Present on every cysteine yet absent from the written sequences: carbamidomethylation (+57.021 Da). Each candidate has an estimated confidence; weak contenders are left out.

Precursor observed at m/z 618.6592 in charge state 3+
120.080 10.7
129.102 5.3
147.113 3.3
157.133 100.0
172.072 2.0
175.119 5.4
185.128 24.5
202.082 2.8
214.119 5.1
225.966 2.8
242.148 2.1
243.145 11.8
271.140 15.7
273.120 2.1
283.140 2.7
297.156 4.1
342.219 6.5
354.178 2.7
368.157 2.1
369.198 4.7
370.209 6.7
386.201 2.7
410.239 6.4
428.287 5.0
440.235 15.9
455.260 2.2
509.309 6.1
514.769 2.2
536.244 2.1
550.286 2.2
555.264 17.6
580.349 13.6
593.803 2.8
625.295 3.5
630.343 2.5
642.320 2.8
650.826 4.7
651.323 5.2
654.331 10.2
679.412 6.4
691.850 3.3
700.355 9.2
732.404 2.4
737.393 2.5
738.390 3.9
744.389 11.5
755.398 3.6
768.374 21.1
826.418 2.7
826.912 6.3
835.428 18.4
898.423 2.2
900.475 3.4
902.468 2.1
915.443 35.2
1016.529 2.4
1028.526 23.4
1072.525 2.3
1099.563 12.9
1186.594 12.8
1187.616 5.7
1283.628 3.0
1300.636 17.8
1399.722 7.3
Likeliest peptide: AIGGGVVNSALFNVDAGHR
Estimated confidence: 99%
Alternatives: nothing close
Modified residues: none | Formula: C80H128N26O25 | Theoretical neutral mass: 1852.9544 Da | Precursor error: +0.7 ppm | Matched intensity: 76% | Termini: one end was not made by the enzyme | Order not shown by the fragments: A1-I2, G4-V6, G17-H18
Fragment ions:
175.119	y1
369.198	y3
440.235	y4
555.264	y5
654.331	y6
768.374	y7
915.443	y8
1028.526	y9
514.769	y9^2
1099.563	y10
550.286	y10^2
1186.594	y11
593.803	y11^2
1300.636	y12
650.826	y12^2
700.355	y13^2
835.428	y17^2
185.128	b2
242.148	b3
455.260	b6
755.398	b9
898.423	y8-NH3
691.850	y13-NH3^2
826.418	y17-H2O^2
826.912	y17-NH3^2
737.393	b9-H2O
157.133	a2
172.072	internal-GGG
202.082	internal-NS
214.119	internal-VN
271.140	internal-GGGV
273.120	internal-NSA
370.209	internal-GVVN
386.201	internal-NSAL
120.080	F immonium
651.323	y12^2 isotope

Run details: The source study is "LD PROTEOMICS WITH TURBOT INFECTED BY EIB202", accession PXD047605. The analysed material came from Scophthalmus maximus. Turbot were injected intraperitoneally with PBS, live Edwardsiella piscicida EIB202, or inactivated EIB202 to test how immune stimulation changes the liver lipid droplet proteome. Liver lipid droplets were isolated 48 hours after injection and analysed by label-free quantitative proteomics. Recorded for this sample: material: liver lipid droplets; time: 48 hours post-injection; treatment: PBS injection (control). Protease: trypsin. Which instrument and fragmentation? Q Exactive HF and HCD.